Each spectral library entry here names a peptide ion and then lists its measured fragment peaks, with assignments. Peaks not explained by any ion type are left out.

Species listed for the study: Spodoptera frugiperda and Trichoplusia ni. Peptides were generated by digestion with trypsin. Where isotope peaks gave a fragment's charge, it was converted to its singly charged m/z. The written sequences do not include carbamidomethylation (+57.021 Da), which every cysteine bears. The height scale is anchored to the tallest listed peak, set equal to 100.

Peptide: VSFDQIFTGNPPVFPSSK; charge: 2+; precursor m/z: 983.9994
120.081	33	imm. F
129.102	6	y1-18
147.113	6	y1
169.097	8	b2-18
187.108	9	b2
197.129	5	int PV
207.113	8	int SF-28
234.145	10	y2
235.108	12	int SF
242.150	7	int QI
244.093	19	int DQ
263.103	7	int FD
294.182	14	int PPV
316.166	7	b3-18
321.177	10	y3
350.135	12	int SFD
357.178	7	int DQI
391.160	12	int FDQ
400.219	7	y4-18
418.230	75	y4
441.251	21	int PPVF
449.203	11	b4
478.194	13	int SFDQ
547.288	7	y5-18
565.299	37	y5
577.264	8	b5
690.347	4	b6
761.419	12	y7
840.466	4	y8-18
858.471	100	y8
972.516	7	y9
1029.536	14	y10
1130.584	15	y11
1277.656	24	y12
Conf.: 99%

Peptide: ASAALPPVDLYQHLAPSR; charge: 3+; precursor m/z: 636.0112
110.072	24	imm. H
136.076	9	imm. Y
157.134	5	int AL-28
159.077	11	b2
167.082	7	int PS-18
175.119	14	y1
183.149	10	int LP-28
185.092	6	int PS
185.129	6	int AL
195.113	5	int PP
211.144	7	int LP
212.103	43	b3-18
230.113	33	b3
256.129	6	int APS
273.155	10	a4
294.181	7	int PPV
301.151	28	b4
312.156	17	int PVD
343.198	6	int SAAL
359.203	20	y3
369.213	8	int LAPS
409.208	20	int PPVD
413.214	7	y4-17
425.239	5	int PVDL
430.241	22	y4
522.295	5	int PPVDL
543.326	14	y5
680.384	17	y6
808.441	15	y7
971.504	19	y8
1084.589	15	y9
1199.617	26	y10
1298.686	13	y11
1395.737	55	y12
1474.767	8	y13-18
1492.790	100	y13
Conf.: 99%